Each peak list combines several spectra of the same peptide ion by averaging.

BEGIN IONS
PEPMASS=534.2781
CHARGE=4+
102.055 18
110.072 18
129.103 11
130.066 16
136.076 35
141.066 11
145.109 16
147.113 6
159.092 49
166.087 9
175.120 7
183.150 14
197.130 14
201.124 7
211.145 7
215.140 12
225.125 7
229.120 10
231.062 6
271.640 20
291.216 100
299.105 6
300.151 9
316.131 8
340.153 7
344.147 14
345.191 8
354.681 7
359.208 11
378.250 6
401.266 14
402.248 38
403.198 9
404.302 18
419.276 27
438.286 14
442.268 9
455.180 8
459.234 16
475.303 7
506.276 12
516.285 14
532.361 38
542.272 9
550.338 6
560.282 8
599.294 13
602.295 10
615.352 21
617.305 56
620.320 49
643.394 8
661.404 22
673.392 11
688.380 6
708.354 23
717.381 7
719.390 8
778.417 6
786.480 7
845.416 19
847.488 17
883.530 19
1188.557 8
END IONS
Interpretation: [+144.1021]-AENTGVELDDVWELQK[+144.1021]
Reliability: 0.99
Mods: an iTRAQ 4-plex tag on the N-terminus and an iTRAQ 4-plex tag on K16; Formula: C88[13C]6H148N22[15N]2O32; Theoretical neutral mass: 2133.0833 Da; Intensity explained: 52%; Bonds covered: 11 of 15
What each peak is: 102.055 (immonium E), 145.109 (tag ion), 159.092 (immonium W), 201.124 (int. VE-CO), 229.120 (int. VE), 231.062 (int. DD), 291.216 (y1), 316.131 (int. WE), 344.147 (int. LDD), 345.191 (b2), 401.266 (y2-H2O), 402.248 (y2-NH3), 419.276 (y2), 459.234 (b3), 532.361 (y3), 542.272 (b4-H2O), 560.282 (b4), 599.294 (b5-H2O), 617.305 (b5), 643.394 (y4-H2O), 661.404 (y4), 845.416 (b7), 847.488 (y5), 1188.557 (b10)

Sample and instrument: The material is from Plasmodium falciparum. Peptides were fragmented with HCD.